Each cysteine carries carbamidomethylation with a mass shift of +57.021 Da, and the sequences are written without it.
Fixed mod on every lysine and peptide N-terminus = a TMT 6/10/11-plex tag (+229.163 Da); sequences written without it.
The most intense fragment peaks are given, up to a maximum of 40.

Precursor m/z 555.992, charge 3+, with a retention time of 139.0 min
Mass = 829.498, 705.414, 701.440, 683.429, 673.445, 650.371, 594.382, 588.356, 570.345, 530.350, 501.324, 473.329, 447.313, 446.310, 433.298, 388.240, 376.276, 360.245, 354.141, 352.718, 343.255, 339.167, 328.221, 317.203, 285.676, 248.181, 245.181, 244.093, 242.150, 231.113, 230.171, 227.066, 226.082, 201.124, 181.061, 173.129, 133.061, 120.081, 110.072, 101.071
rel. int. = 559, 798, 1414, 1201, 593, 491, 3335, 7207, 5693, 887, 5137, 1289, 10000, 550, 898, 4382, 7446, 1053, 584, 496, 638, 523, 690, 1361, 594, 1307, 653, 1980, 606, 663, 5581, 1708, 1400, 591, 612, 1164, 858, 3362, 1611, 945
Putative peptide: SAISLQDQFAK, probability 0.99
Chemical formula: C69[13C]8H126N16[15N]2O22
Bond coverage: 9 of 10
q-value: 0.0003
Stretches of unproven order: D7-Q8
Labelled peaks: y1+ at 376.276; y2+ at 447.313; y3+ at 594.382; b1+ at 317.203; b2+ at 388.240; b3+ at 501.324; b4+ at 588.356; b5+ at 701.440; b6+ at 829.498; y4-NH3+ at 705.414; b4-H2O+ at 570.345; b5-H2O+ at 683.429; a2+ at 360.245; a3+ at 473.329; a5+ at 673.445; int IS-CO at 173.129; int IS at 201.124; int LQ at 242.150; int QD at 244.093; imm(Q) at 101.071; imm(F) at 120.081; intact tag at 230.171

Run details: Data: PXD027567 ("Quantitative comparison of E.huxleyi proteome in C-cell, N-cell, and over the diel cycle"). The sample was prepared from Emiliania huxleyi. The digesting enzyme was trypsin. Acquired on Q Exactive HF with HCD.